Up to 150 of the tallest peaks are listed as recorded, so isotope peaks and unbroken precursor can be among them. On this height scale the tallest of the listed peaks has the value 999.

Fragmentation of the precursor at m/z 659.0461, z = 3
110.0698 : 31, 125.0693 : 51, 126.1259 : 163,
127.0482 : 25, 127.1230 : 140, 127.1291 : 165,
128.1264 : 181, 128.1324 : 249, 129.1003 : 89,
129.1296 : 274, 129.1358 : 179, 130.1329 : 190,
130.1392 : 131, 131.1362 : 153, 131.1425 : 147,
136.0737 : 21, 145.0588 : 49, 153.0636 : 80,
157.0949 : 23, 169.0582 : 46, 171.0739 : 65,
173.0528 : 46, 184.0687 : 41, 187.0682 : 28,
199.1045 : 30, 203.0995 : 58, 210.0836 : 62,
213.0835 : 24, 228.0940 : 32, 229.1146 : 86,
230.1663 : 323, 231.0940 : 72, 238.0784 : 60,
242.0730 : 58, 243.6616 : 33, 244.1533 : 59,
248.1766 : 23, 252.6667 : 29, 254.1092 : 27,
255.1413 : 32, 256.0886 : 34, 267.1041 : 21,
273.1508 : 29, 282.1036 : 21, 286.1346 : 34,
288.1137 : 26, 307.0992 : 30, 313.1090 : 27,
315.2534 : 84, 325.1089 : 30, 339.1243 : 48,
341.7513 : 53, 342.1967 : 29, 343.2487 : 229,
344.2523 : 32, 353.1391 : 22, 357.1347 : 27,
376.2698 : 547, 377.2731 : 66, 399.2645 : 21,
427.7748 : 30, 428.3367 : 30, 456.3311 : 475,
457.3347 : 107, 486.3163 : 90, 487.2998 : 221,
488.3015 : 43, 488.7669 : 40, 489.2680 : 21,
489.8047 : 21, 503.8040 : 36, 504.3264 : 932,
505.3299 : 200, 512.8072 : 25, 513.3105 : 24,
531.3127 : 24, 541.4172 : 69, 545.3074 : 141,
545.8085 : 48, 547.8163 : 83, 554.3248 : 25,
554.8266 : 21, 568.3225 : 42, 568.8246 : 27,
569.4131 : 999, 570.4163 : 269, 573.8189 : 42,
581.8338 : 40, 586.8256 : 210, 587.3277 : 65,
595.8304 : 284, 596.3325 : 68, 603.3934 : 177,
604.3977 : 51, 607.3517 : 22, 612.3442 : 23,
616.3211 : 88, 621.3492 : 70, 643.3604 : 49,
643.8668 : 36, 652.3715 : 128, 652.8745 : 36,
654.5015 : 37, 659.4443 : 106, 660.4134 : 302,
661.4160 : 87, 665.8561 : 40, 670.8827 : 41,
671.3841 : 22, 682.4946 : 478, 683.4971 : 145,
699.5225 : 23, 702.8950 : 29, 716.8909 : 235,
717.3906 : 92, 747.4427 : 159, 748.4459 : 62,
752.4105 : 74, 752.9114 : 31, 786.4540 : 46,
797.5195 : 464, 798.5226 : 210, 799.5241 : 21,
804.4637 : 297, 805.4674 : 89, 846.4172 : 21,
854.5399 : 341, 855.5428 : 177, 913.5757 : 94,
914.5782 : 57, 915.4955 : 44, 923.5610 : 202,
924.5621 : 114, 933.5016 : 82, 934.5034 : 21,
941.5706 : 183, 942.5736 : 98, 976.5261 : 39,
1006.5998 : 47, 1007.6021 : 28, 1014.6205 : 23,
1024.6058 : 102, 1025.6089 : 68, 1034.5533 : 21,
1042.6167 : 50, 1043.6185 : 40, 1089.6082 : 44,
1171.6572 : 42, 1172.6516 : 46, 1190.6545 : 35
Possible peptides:
#1 [TMT6plex]-ILLLDGSTEGSGVQK[TMT6plex] (very high, 99%)
PTMs: a TMT 6/10/11-plex tag on the N-terminus and a TMT 6/10/11-plex tag on K15; Formula: C81[13C]8H153N19[15N]2O28; Monoisotopic mass: 1974.1403 Da; Explained intensity: 74%; Protein match: tRNA wybutosine-synthesizing protein 3 homolog (Tyw3, Q8BSA9); Residues: 53-67; Taxon: Mus musculus; Measured neutral mass: 1974.116 Da; Stretches of unproven order: S11-G12
Fragment matches: y1 = 376.2698 | y2 = 504.3264 | y2^2 = 252.6667 | y3 = 603.3934 | y5 = 747.4427 | y6 = 804.4637 | y7 = 933.5016 | y8 = 1034.5533 | b1 = 343.2487 | b2 = 456.3311 | b3 = 569.4131 | b4 = 682.4946 | b5 = 797.5195 | b6 = 854.5399 | b7 = 941.5706 | b8 = 1042.6167 | b9 = 1171.6572 | y2-18 = 486.3163 | y2-17 = 487.2998 | y2-17^2 = 244.1533 | y6-18 = 786.4540 | y7-18 = 915.4955 | b7-18 = 923.5610 | b8-18 = 1024.6058 | a1 = 315.2534 | a2 = 428.3367 | a3 = 541.4172 | a4 = 654.5015 | a7 = 913.5757 | a8 = 1014.6205 | internal-GS-18 = 127.0482 | internal-GV-28 = 129.1003 | internal-GS = 145.0588 | internal-GV = 157.0949 | internal-EG-18 = 169.0582 | internal-DG = 173.0528 | internal-EG = 187.0682 | internal-TE-28 = 203.0995 | internal-TE-18 = 213.0835 | internal-LD = 229.1146 | internal-TE = 231.0940 | internal-LDG = 286.1346 | internal-TEG = 288.1137 | internal-LLD = 342.1967 | intact tag = 230.1663 | tag reporter = 126.1259 | tag reporter = 127.1230 | tag reporter = 127.1291 | tag reporter = 128.1264 | tag reporter = 128.1324 | tag reporter = 129.1296 | tag reporter = 129.1358 | tag reporter = 130.1329 | tag reporter = 130.1392 | tag reporter = 131.1362 | tag reporter = 131.1425 | b1+i = 344.2523 | y1+i = 377.2731 | b2+i = 457.3347 | y2-17+i = 488.3015 | y2+i = 505.3299 | b3+i = 570.4163 | y3+i = 604.3977 | b4+i = 683.4971 | y5+i = 748.4459 | b5+i = 798.5226 | b5+2i = 799.5241 | y6+i = 805.4674 | b6+i = 855.5428 | a7+i = 914.5782 | b7-18+i = 924.5621 | y7+i = 934.5034 | b7+i = 942.5736 | b8-18+i = 1025.6089 | b8+i = 1043.6185 | b9+i = 1172.6516

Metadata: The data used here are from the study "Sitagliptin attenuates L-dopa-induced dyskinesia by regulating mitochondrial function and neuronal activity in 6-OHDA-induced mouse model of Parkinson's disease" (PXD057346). This sample is of Mus musculus origin. Cleavage enzyme: trypsin. Spectra were recorded on Orbitrap Exploris 240 using HCD fragmentation.